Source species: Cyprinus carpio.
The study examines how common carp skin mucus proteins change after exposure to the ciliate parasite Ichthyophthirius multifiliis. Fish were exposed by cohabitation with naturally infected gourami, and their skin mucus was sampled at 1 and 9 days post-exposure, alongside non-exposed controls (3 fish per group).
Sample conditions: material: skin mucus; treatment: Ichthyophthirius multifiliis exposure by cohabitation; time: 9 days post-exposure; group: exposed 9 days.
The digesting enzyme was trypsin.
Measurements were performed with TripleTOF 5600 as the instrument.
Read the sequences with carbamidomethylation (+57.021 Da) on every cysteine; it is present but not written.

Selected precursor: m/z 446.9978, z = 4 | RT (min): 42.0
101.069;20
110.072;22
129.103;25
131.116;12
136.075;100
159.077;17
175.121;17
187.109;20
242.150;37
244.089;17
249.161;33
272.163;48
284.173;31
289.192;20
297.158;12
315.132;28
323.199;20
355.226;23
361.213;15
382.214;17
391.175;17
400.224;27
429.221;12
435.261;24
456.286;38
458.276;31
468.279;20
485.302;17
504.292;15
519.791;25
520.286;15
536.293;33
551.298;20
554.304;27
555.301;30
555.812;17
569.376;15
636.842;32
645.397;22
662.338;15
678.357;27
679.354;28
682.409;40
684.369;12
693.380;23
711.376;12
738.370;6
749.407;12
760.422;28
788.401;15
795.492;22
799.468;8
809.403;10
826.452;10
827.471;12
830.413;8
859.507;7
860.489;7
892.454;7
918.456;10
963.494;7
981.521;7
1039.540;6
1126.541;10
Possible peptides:
  SALQLYADQLKQAAHK	0.99
Mods: none; Formula: C79H129N23O24; Precursor error: +2.2 ppm; Explained intensity: 40%; Cleavages seen: 10 of 15; Protein: Apolipoprotein A-Ib (LOC109093190, A0A8C1JCT3); Protein positions: 46-61; Taxon: Cyprinus carpio; Neutral mass: 1783.962 Da; Order not shown by the fragments: S1-A2, D8-Q9, Q12-A14, H15-K16
What each peak is: immonium H (110.072); y1-H2O (129.103); immonium Y (136.075); b2 (159.077); b3 (272.163); y2 (284.173); int. ADQ (315.132); b4-H2O (382.214); b4 (400.224); y9^2 (519.791); y5 (554.304); y10^2 (555.301); y11^2 (636.842); y6 (682.409); y12-H2O^2 (684.369); y12^2 (693.380); y7 (795.492)